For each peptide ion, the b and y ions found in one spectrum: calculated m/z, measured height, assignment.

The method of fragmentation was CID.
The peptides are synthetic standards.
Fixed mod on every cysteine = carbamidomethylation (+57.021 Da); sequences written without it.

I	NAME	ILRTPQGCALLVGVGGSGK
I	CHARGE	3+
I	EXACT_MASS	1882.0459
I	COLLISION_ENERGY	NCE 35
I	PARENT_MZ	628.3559
203.1082;0.01 y5^2
204.1343;0.01 y2
227.1754;0.02 b2
281.1532;0.01 y7^2
291.1663;0.03 y3
291.1921;0.03 b5^2
330.6874;0.02 y8^2
348.1878;0.12 y4
355.2214;0.01 b6^2
383.2765;0.03 b3
383.7321;0.03 b7^2
387.2294;0.06 y9^2
405.2092;0.24 y5
443.7715;0.05 y10^2
463.7475;0.07 b8^2
479.2900;0.02 y11^2
484.3242;0.02 b4
499.2660;0.17 b9^2
504.2776;0.21 y6
555.8080;0.68 b10^2
559.3054;0.02 y12^2
561.2991;1.00 y7
581.3770;0.02 b5
587.8161;0.03 y13^2
612.3501;0.73 b11^2
660.3675;0.68 y8
661.8843;0.89 b12^2
690.3950;0.36 b13^2
700.3718;0.01 y15^2
709.4355;0.04 b6
739.9292;0.45 b14^2
750.8956;0.01 y16^2
766.4570;0.02 b7
768.4399;0.32 b15^2
773.4516;0.39 y9
796.9507;0.10 b16^2
828.9462;0.09 y17^2
840.4667;0.10 b17^2
868.9774;0.06 b18^2
885.4882;0.02 y18^2
886.5356;0.11 y10
926.4877;0.02 b8
957.5728;0.04 y11
997.5248;0.06 b9
1110.6088;0.05 b10
1117.6034;0.01 y12
1174.6249;0.01 y13
1223.6929;0.01 b11

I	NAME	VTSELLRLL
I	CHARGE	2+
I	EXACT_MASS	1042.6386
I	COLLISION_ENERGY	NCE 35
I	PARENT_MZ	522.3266
201.1234;0.08 b2
245.1860;0.13 y2
288.1554;0.02 b3
314.2312;0.01 y5^2
378.7525;0.01 y6^2
400.2372;0.21 b7^2
401.2871;0.28 y3
417.1980;0.15 b4
422.2686;0.04 y7^2
456.7793;1.00 b8^2
472.7924;0.15 y8^2
514.3712;0.27 y4
530.2820;0.05 b5
627.4552;0.38 y5
643.3661;0.10 b6
756.4978;0.08 y6
799.4672;0.25 b7
843.5298;0.39 y7
912.5513;0.19 b8
944.5775;0.04 y8

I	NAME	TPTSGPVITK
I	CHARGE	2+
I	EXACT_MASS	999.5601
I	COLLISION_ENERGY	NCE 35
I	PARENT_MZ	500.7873
147.1128;0.05 y1
199.1077;0.30 b2
248.1605;0.24 y2
279.1865;0.03 y5^2
300.1554;0.07 b3
307.6972;0.05 y6^2
351.2133;0.09 y7^2
361.2445;0.14 y3
387.1874;0.18 b4
401.7371;0.35 y8^2
444.2089;0.11 b5
450.2635;1.00 y9^2
460.3130;0.07 y4
541.2617;0.03 b6
557.3657;0.21 y5
614.3872;0.58 y6
640.3301;0.07 b7
701.4192;0.46 y7
753.4141;0.24 b8
802.4669;0.66 y8
854.4618;0.13 b9
899.5197;0.02 y9

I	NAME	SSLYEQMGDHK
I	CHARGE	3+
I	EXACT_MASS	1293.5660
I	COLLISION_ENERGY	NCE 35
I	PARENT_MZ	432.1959
147.1128;0.10 y1
175.0713;0.11 b2
200.1030;0.01 y3^2
284.1717;0.12 y2
288.1554;0.03 b3
294.1339;0.13 y5^2
358.1632;0.04 y6^2
422.6845;1.00 y7^2
451.2187;0.03 b4
456.2201;0.06 y4
504.2162;0.45 y8^2
560.7582;0.67 y9^2
574.7375;0.03 b10^2
580.2613;0.12 b5
587.2606;0.03 y5
604.2742;0.17 y10^2
708.3199;0.29 b6
715.3192;0.01 y6
839.3604;0.01 b7
844.3618;0.01 y7
1007.4251;0.01 y8

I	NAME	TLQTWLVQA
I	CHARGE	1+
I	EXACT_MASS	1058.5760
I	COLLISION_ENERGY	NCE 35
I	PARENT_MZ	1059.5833
317.1819;0.01 y3
343.1976;0.02 b3
430.2660;0.01 y4
444.2453;0.01 b4
616.3453;0.06 y5
630.3246;0.14 b5
717.3930;0.05 y6
743.4086;0.37 b6
842.4771;1.00 b7
845.4516;0.06 y7
970.5356;0.48 b8

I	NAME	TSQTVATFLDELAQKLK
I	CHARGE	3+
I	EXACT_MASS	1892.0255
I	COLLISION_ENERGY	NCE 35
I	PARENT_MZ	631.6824
189.0870;0.03 b2
260.1969;0.01 y2
294.1974;0.01 y5^2
317.1456;0.01 b3
350.7394;0.01 y6^2
388.2918;0.01 y3
415.2607;0.01 y7^2
418.1932;0.03 b4
516.3504;0.01 y4
517.2617;0.03 b5
529.3162;0.01 y9^2
587.3875;0.01 y5
588.2988;0.01 b6
602.8505;0.02 y10^2
653.3743;0.03 y11^2
688.8928;0.21 y12^2
689.3464;0.27 b7
700.4716;0.01 y6
738.4271;0.24 y13^2
788.9509;0.65 y14^2
817.4252;0.01 b15^2
829.5142;0.01 y7
836.4149;0.02 b8
852.9802;1.00 y15^2
873.9673;0.01 b16^2
896.4962;0.09 y16^2
944.5411;0.01 y8
949.4989;0.01 b9
1057.6252;0.01 y9
1064.5259;0.01 b10
1193.5685;0.01 b11
1204.6936;0.01 y10
1305.7413;0.01 y11
1376.7784;0.01 y12
1505.7482;0.01 b14